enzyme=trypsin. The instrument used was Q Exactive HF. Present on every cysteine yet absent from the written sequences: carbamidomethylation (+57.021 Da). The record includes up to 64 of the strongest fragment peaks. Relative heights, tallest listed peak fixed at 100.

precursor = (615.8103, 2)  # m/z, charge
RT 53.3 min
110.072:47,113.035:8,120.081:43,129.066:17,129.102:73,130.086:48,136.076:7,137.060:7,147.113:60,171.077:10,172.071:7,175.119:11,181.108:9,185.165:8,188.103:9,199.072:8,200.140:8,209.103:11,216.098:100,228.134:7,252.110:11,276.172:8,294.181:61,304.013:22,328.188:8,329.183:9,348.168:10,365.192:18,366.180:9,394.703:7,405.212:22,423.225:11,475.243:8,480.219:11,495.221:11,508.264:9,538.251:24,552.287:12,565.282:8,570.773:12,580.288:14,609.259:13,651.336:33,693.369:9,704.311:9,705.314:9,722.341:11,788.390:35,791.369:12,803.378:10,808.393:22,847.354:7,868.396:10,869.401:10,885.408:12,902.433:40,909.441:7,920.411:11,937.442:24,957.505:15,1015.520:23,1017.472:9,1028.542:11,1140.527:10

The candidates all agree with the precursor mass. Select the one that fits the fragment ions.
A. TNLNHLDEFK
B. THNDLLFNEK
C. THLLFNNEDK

TNLNHLDEFK, labeled A. Per candidate, the matched b and y ions number 17 for A, 2 for B and 2 for C.

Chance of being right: 99%
Annotated peaks:
110.072 → H immonium
120.081 → F immonium
129.102 → y(1)-H2O+
130.086 → y(1)-NH3+
147.113 → y(1)+
188.103 → a(2)+
199.072 → b(2)-NH3+
200.140 → internal NL-CO
216.098 → b(2)+
228.134 → internal NL
252.110 → internal NH
276.172 → y(2)-H2O+
294.181 → y(2)+
329.183 → b(3)+
365.192 → internal LNH
366.180 → internal HLD
394.703 → y(6)++
405.212 → y(3)-H2O+
423.225 → y(3)+
480.219 → internal NHLD
495.221 → internal HLDE
508.264 → y(8)++
538.251 → y(4)+
552.287 → a(5)+
565.282 → y(9)++
580.288 → b(5)+
651.336 → y(5)+
693.369 → b(6)+
788.390 → y(6)+
791.369 → b(7)-NH3+
808.393 → b(7)+
885.408 → y(7)-NH3+
902.433 → y(7)+
909.441 → a(8)+
920.411 → b(8)-NH3+
937.442 → b(8)+
1015.520 → y(8)+